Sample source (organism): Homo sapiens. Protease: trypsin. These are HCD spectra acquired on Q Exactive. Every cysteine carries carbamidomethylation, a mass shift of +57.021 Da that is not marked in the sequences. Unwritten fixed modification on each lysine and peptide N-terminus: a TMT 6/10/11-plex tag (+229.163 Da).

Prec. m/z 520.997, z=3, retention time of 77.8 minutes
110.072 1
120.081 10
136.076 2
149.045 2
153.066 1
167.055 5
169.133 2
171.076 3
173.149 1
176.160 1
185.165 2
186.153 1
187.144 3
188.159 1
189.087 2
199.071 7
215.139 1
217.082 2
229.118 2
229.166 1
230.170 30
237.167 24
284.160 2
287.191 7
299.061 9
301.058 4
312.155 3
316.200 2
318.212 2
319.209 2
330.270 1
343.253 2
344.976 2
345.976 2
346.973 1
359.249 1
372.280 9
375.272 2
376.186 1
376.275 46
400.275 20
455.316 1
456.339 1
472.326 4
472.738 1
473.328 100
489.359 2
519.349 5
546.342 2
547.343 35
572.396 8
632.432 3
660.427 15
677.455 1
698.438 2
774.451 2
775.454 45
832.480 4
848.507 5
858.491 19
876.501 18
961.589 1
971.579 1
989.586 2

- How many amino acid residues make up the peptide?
  It contains 10 residues.

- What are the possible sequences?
  GIFLDTIVPK
Confidence: 0.99

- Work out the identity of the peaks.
  y1 = 376.275, y2 = 473.328, y2++ = 237.167, y3 = 572.396, b1 = 287.191, b2 = 400.275, b3 = 547.343, b4 = 660.427, b5 = 775.454, b6 = 876.501, b7 = 989.586, y1-NH3 = 359.249, y2-H2O = 455.316, b6-H2O = 858.491, b7-H2O = 971.579, a2 = 372.280, a3 = 519.349, a4 = 632.432, a6 = 848.507, a7 = 961.589, internal TI-CO = 187.144, internal DT-CO = 189.087, internal DT-H2O = 199.071, internal TI = 215.139, internal DT = 217.082, internal LD = 229.118, internal FLD = 376.186, immonium F = 120.081, whole tag = 230.170

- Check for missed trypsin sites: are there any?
  Zero missed sites.

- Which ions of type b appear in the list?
  b1, b2, b3, b4, b5, b6 and b7.

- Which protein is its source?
  Bone morphogenetic protein 1 (BMP1, P13497), residues 280 to 289.